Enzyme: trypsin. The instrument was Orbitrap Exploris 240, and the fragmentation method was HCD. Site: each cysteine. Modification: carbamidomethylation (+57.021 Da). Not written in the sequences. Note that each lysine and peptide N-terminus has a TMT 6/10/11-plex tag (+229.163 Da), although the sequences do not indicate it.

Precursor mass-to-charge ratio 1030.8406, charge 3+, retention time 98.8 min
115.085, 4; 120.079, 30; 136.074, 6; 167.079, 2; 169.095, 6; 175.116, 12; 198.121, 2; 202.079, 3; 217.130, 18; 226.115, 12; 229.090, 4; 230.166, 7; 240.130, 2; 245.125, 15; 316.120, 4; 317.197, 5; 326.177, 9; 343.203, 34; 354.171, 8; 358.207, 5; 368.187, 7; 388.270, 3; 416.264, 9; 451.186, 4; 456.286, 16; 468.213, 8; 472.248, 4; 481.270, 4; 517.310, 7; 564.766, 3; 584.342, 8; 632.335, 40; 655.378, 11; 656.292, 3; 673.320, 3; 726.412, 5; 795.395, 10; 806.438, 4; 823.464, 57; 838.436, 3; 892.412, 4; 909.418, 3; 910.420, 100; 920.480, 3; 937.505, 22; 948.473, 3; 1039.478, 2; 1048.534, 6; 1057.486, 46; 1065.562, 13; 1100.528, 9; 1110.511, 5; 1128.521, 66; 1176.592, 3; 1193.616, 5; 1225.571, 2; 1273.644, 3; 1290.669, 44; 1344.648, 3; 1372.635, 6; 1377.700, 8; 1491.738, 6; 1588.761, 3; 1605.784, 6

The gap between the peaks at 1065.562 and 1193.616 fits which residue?
A residue mass of 128.059, that of glutamine (Q), matches the observed gap of 128.054.

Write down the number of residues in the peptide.
The peptide has 26 residues.

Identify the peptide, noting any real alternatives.
SVTDYDFAPFLNNSPQQNPAAQLPAR (confidence 0.99)

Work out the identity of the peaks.
175.116,y1
343.203,y3
456.286,y4
584.342,y5
655.378,y6
726.412,y7
823.464,y8
937.505,y9
1065.562,y10
1193.616,y11
1290.669,y12
1377.700,y13
1491.738,y14
1605.784,y15
317.197,b1
416.264,b2
517.310,b3
632.335,b4
795.395,b5
910.420,b6
1057.486,b7
1128.521,b8
1225.571,b9
1372.635,b10
326.177,y3-NH3
806.438,y8-NH3
920.480,y9-NH3
1048.534,y10-NH3
1176.592,y11-NH3
1273.644,y12-NH3
1588.761,y15-NH3
892.412,b6-H2O
1039.478,b7-H2O
1110.511,b8-H2O
388.270,a2
1100.528,a8
1344.648,a10
169.095,internal AP
198.121,internal PQ-CO
202.079,internal NS
217.130,internal PF-CO
226.115,internal PQ
229.090,internal NN
240.130,internal PAA
245.125,internal PF
316.120,internal NNS
354.171,internal PQQ
358.207,internal PFL
368.187,internal PAAQ
468.213,internal PQQN
472.248,internal PFLN
481.270,internal PAAQL
673.320,internal PFLNNS
120.079,imm. F
136.074,imm. Y
230.166,whole tag

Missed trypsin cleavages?
None.

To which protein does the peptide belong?
Unconventional myosin-VI (Myo6, Q64331), residues 1110 to 1135.